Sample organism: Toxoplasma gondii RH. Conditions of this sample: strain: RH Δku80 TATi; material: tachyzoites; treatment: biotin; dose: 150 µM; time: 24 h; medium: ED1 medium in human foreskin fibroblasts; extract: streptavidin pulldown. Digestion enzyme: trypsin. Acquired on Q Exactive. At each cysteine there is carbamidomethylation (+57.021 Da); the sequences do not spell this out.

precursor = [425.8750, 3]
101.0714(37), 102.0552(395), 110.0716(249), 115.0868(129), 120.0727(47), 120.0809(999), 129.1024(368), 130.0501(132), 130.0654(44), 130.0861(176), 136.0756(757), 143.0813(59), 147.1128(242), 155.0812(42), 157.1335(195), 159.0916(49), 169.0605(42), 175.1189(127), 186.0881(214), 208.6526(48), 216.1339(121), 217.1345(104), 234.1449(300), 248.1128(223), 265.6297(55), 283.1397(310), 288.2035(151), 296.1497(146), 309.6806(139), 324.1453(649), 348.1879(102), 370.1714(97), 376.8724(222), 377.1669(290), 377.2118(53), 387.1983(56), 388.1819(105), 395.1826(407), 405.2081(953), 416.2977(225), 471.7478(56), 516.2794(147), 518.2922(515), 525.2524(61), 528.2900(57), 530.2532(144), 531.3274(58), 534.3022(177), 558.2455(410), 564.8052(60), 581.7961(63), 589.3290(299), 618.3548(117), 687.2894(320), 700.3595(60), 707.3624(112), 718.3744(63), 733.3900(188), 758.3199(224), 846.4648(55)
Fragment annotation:
- 147.1128: y1 +K
- 234.1449: y2 +S
- 348.1879: y3 +N
- 405.2081: y4 +G
- 518.2922: y5 +L
- 589.3290: y6 +A
- 718.3744: y7 +E
- 324.1453: b2 +HW
- 395.1826: b3 +A
- 558.2455: b4 +Y
- 687.2894: b5 +E
- 758.3199: b6 +A
- 129.1024: y1-H2O
- 130.0861: y1-NH3
- 216.1339: y2-H2O
- 387.1983: y4-H2O
- 388.1819: y4-NH3
- 700.3595: y7-H2O
- 296.1497: a2
- 530.2532: a4
- 102.0552: Imm-E
- 110.0716: Imm-H
- 136.0756: Imm-Y
- 159.0916: Imm-W
Best candidate: HWAYEALGNSK (prob. 0.99)
Molecular formula: C58H82N16O17
Calculated mass: 1274.6044 Da
Precursor error: -1.0 ppm
Intensity explained: 58%
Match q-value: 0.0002
Source protein: Acetyl-coA carboxylase (BN1205_071180, V4YZX5)
Protein positions: 220-230
Protein's organism: Toxoplasma gondii
Neutral mass: 1274.603 Da
Order not fixed by the main ion series: H1-W2